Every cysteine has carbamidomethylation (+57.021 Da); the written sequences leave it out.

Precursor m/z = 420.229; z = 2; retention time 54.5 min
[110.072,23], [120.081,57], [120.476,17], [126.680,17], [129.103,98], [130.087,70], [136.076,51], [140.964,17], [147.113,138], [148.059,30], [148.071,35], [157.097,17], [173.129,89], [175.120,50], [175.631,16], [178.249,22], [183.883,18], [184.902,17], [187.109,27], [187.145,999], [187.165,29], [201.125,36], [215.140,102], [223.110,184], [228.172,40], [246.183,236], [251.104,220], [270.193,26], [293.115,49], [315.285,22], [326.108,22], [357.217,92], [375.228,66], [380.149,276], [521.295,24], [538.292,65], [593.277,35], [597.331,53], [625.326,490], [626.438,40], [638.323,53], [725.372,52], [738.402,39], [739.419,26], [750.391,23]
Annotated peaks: 147.113 is y1+ +K | 246.183 is y2+ +V | 375.228 is y3+ +E | 538.292 is y4+ +Y | 625.326 is y5+ +S | 738.402 is y6+ +L | 215.140 is b2+ +TL | 129.103 is y1-H2O+ | 130.087 is y1-NH3+ | 228.172 is y2-H2O+ | 357.217 is y3-H2O+ | 187.145 is a2+ | 173.129 is int LS-CO | 201.125 is int LS | 223.110 is int SY-CO | 251.104 is int SY | 293.115 is int YE | 380.149 is int SYE | 136.076 is imm Y
Top hit: TLSYEVK
Conf.: 0.99
Other candidates: n/a
Mods: none | Molecular formula: C38H62N8O13 | Theoretical neutral mass: 838.4436 Da | Bonds covered: 6 of 6 | Protein match: Prion-like-(Q/N-rich)-domain-bearing protein (pqn-27, O02238) | Observed mass: 838.443 Da

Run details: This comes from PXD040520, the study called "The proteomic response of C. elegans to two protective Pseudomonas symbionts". Sample source (organism): Caenorhabditis elegans. Experimental condition: material: whole body; genotype: wild type; treatment: Pseudomonas lurida MYb11; time: 12 h post L4 (young adult); medium: peptone-free medium plates. Proteins were cut into peptides with trypsin. Instrument and fragmentation method: Orbitrap Fusion Lumos, HCD.